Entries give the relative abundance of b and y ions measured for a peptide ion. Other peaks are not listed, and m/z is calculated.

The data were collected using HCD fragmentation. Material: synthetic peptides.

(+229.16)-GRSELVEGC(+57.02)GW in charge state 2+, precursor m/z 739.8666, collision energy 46
205.097	89	y1
262.119	57	y2
287.192	14	b1
386.729	39	b5^2
436.264	14	b6^2
443.293	25	b2
500.785	21	b7^2
529.296	29	b8^2
530.325	18	b3
659.367	100	b4
772.451	54	b5
871.520	21	b6
1000.562	25	b7
1057.584	14	b8

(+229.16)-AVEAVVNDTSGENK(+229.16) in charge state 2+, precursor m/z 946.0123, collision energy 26
301.207	47	b1
376.276	26	y1
400.276	54	b2
490.319	42	y2
529.318	72	b3
600.355	74	b4
619.361	8	y3
676.383	20	y4
699.424	100	b5
763.415	22	y5
795.912	1	y13^2
798.492	63	b6
864.462	86	y6
912.535	18	b7
979.489	26	y7
1027.562	64	b8
1093.532	64	y8
1128.610	9	b9
1192.601	66	y9
1215.642	8	b10
1272.663	3	b11
1291.669	27	y10
1362.706	32	y11
1401.706	14	b12
1491.749	25	y12
1515.749	7	b13
1590.817	14	y13

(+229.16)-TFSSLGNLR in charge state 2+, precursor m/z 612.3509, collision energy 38
175.119	100	y1
288.203	16	y2
331.218	44	b1
402.246	5	y3
459.267	12	y4
478.286	22	b2
565.318	24	b3
572.352	8	y5
652.350	62	b4
659.383	12	y6
746.416	21	y7
765.434	23	b5
822.456	37	b6
893.484	36	y8
936.499	41	b7

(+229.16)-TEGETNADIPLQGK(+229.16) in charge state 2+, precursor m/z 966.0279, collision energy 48
331.218	79	b1
376.276	41	y1
433.297	83	y2
460.260	94	b2
517.282	47	b3
561.356	42	y3
646.325	84	b4
674.440	15	y4
747.372	29	b5
771.493	52	y5
861.415	43	b6
884.577	7	y6
932.452	19	b7
1047.479	100	b8

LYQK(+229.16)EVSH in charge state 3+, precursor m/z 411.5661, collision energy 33
156.077	100	y1
243.109	66	y2
277.155	6	b2
342.177	7	y3
414.742	26	y5^2
471.220	7	y4
478.772	20	y6^2
560.303	34	y7^2

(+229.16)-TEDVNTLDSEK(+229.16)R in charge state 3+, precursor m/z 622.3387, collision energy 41
175.119	39	y1
266.692	58	y2^2
331.218	15	b1
374.729	100	y4^2
460.260	16	b2
488.785	4	y6^2
532.377	9	y2
539.309	4	y7^2
575.287	88	b3
596.330	5	y8^2
645.864	19	y9^2
674.356	25	b4
703.378	5	y10^2
748.451	12	y4
767.899	5	y11^2
788.399	23	b5
845.949	9	b11^2
863.478	7	y5
889.446	8	b6
976.562	3	y6
1002.531	2	b7
1077.610	3	y7
1117.557	12	b8
1191.653	5	y8
1204.589	1	b9
1290.721	1	y9
1333.632	2	b10
1405.748	1	y10

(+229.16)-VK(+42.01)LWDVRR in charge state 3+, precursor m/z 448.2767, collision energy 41
166.114	3	y2^2
175.119	64	y1
215.648	100	y3^2
250.176	3	b2^2
273.161	2	y4^2
329.239	30	b1
331.220	2	y2
399.757	2	b4^2
422.743	2	y6^2
430.288	5	y3
499.344	55	b2
507.796	5	y7^2
545.315	3	y4
612.428	15	b3
731.395	2	y5
798.508	1	b4
844.479	1	y6
913.534	7	b5

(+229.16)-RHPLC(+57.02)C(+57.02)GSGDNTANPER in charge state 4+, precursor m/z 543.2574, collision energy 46
175.119	100	y1
201.111	12	y3^2
262.169	9	b2^2
304.162	14	y2
310.695	8	b3^2
367.237	28	b4^2
386.271	40	b1
401.214	79	y3
447.253	26	b5^2
515.257	73	y4
523.330	13	b2
527.268	15	b6^2
555.779	23	b7^2
586.294	52	y5
599.295	12	b8^2
627.805	19	b9^2
685.319	61	b10^2
687.342	7	y6
733.467	5	b4
742.340	15	b11^2